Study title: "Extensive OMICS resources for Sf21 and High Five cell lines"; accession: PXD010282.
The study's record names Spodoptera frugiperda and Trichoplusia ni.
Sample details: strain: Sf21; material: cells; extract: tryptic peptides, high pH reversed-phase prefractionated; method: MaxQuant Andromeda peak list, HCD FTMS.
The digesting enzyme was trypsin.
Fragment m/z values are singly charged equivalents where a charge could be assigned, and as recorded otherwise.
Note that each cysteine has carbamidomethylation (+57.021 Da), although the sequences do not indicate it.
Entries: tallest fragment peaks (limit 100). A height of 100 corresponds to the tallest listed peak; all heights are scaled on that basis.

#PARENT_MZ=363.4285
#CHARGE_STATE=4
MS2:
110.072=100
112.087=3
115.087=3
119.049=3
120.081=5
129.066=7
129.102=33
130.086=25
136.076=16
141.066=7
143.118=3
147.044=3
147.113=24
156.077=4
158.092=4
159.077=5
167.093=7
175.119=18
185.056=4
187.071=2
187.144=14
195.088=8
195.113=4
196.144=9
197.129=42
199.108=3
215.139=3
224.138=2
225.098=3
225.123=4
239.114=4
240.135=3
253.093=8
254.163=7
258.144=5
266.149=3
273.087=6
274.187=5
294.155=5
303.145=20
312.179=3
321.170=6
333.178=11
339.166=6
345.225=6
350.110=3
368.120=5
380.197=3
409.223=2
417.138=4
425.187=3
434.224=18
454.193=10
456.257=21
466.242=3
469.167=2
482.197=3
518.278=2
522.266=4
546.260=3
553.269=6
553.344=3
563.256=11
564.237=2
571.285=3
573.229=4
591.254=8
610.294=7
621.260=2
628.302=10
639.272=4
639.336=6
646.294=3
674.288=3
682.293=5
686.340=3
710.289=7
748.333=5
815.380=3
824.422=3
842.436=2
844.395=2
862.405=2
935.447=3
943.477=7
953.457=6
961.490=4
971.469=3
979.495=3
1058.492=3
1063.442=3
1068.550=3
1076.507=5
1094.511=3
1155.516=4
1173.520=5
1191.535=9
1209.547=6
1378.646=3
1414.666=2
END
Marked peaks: y1+ at 147.113, y3+ at 333.178, y3++ at 167.093, y4+ at 434.224, y5+ at 571.285, y6+ at 628.302, y8+ at 842.436, y9+ at 979.495, y10+ at 1094.511, y11+ at 1209.547, y11++++ at 303.145, y1-H2O+ at 129.102, y1-NH3+ at 130.086, y2-H2O+ at 258.144, y5-H2O+ at 553.269, y6-H2O+ at 610.294, y8-H2O+ at 824.422, y9-H2O+ at 961.490, y10-H2O+ at 1076.507, y11-H2O+ at 1191.535, b2-H2O+ at 224.138, b2-NH3+ at 225.123, b3-H2O+ at 339.166, b4-H2O+ at 454.193, b5-H2O+ at 591.254, b8-H2O+ at 862.405, DDH internal at 368.120, DDHT internal at 469.167, imm H at 110.072
Candidates:
1) QLDDHTLGHTGEK, probability 0.99
PTMs: none
Matched intensity: 47%
Backbone bonds with an ion: 9 of 12
Order not fixed by the main ion series: Q1-L2, T6-L7, G11-E12